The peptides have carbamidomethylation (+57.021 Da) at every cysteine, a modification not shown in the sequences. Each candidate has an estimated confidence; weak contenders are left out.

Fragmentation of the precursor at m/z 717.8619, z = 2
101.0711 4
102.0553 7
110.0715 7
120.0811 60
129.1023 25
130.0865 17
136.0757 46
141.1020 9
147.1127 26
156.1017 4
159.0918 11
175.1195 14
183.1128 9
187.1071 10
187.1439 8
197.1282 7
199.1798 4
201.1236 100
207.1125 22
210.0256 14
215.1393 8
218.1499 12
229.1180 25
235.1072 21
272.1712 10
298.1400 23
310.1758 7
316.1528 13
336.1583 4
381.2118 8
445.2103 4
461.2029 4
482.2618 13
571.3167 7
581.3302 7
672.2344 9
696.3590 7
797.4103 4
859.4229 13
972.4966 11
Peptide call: DISFLYDVTYAK, 99%
Molecular formula: C68H99N13O21; Theoretical neutral mass: 1433.7078 Da; Precursor mass error: +1.0 ppm; Intensity explained: 74%; Organism: Homo sapiens; Precursor neutral mass: 1433.709 Da
Labelled peaks:
101.0711 4 none
102.0553 7 none
110.0715 7 none
120.0811 60 immonium F
129.1023 25 y1-H2O
130.0865 17 y1-NH3
136.0757 46 immonium Y
141.1020 9 none
147.1127 26 y1
156.1017 4 none
159.0918 11 none
175.1195 14 none
183.1128 9 none
187.1071 10 none
187.1439 8 none
197.1282 7 none
199.1798 4 none
201.1236 100 a2
207.1125 22 internal SF-CO
210.0256 14 none
215.1393 8 none
218.1499 12 y2
229.1180 25 b2
235.1072 21 internal SF
272.1712 10 none
298.1400 23 b3-H2O
310.1758 7 none
316.1528 13 b3
336.1583 4 internal TYA
381.2118 8 y3
445.2103 4 b4-H2O
461.2029 4 none
482.2618 13 y4
571.3167 7 none
581.3302 7 y5
672.2344 9 none
696.3590 7 y6
797.4103 4 none
859.4229 13 y7
972.4966 11 y8

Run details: Species: Homo sapiens. Experimental condition: material: ejaculated spermatozoa. Proteolysis: trypsin. The experiment used HCD for fragmentation.